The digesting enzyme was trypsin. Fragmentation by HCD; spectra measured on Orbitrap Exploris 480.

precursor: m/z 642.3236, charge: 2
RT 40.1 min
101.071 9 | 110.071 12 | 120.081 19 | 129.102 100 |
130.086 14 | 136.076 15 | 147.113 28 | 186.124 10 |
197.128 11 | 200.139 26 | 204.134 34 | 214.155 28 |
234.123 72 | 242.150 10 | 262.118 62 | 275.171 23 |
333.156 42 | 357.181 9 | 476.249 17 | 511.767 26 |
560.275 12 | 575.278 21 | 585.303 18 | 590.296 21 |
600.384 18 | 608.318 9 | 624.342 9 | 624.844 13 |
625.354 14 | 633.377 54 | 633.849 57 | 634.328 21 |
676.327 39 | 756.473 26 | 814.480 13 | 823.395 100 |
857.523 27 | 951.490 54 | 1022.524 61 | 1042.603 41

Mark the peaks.
- immonium F, 120.08
- y_1-H2O, 129.10
- y_1-NH3, 130.09
- y_1, 147.11
- y_2-H2O, 186.12
- internal-AK, 200.14
- y_2, 204.13
- a_2, 234.12
- b_2, 262.12
- y_3, 275.17
- b_3, 333.16
- y_9++, 476.25
- y_10++, 511.77
- y_6, 575.28
- y_11++, 585.30
- b_5, 608.32
- y_7, 676.33
- y_8, 823.40
- y_9, 951.49
- y_10, 1022.52

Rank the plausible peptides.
{"NFAKFTGNEAGK": 0.99}
Probable co-eluting peptide: QIGQTGVTVRPK (2+, m/z 642.37): b_2 242.15, y_5 600.38, y_7 756.47, y_8 857.52, y_10 1042.60